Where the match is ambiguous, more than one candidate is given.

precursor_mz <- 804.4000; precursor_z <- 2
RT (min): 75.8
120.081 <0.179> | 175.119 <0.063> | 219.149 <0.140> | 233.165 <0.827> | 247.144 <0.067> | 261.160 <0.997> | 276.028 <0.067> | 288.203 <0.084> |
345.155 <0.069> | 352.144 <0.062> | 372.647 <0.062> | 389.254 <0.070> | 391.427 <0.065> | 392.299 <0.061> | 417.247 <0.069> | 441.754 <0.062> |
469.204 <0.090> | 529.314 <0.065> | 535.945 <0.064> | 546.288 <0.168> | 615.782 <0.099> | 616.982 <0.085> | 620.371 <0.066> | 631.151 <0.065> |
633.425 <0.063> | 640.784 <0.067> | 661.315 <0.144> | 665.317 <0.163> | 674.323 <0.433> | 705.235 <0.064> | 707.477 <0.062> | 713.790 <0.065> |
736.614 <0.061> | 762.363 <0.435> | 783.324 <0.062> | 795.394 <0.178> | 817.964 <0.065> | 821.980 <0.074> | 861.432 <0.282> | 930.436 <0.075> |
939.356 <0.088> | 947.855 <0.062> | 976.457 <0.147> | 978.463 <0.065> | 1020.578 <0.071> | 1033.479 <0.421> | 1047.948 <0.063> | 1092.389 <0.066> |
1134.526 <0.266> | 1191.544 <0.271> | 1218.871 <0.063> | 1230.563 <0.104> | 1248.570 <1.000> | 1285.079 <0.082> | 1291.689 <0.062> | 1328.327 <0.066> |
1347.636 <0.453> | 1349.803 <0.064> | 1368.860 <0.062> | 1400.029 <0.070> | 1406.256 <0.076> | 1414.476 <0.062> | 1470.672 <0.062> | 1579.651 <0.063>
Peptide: IFVGGTGDVTDEELR
Confidence in the match: 99%
Alternative assignments: none found
Chemical formula: C69H110N18O26
Intensity explained: 72%
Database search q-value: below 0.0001
From protein: Uncharacterized protein (CHLRE_10g428200v5, A8IBU6)
Protein positions: 140-154
Precursor neutral mass: 1606.785 Da
Fragment matches: {"1248.570": "y12", "261.160": "b2", "233.165": "a2", "1347.636": "y13", "762.363": "y6", "674.323": "y13 2+", "1033.479": "y9", "861.432": "y7", "1191.544": "b12", "1134.526": "y10", "120.081": "Imm-F", "795.394": "parent-H2O 2+", "546.288": "y4", "665.317": "y13-H2O 2+", "976.457": "y8", "661.315": "y5", "219.149": "int(FV-CO)", "1230.563": "y12-H2O", "615.782": "y12-H2O 2+", "288.203": "y2", "389.254": "a4", "417.247": "b4", "247.144": "int(FV)", "175.119": "y1"}

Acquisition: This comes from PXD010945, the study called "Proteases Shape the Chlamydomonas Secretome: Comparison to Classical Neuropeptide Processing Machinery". Biological source: Chlamydomonas reinhardtii. Sample details: material: soluble secretome of mating gametes; extract: SDS-PAGE gel slice, tryptic digest. Peptides were produced with trypsin as the protease. Spectra were acquired on Orbitrap Fusion.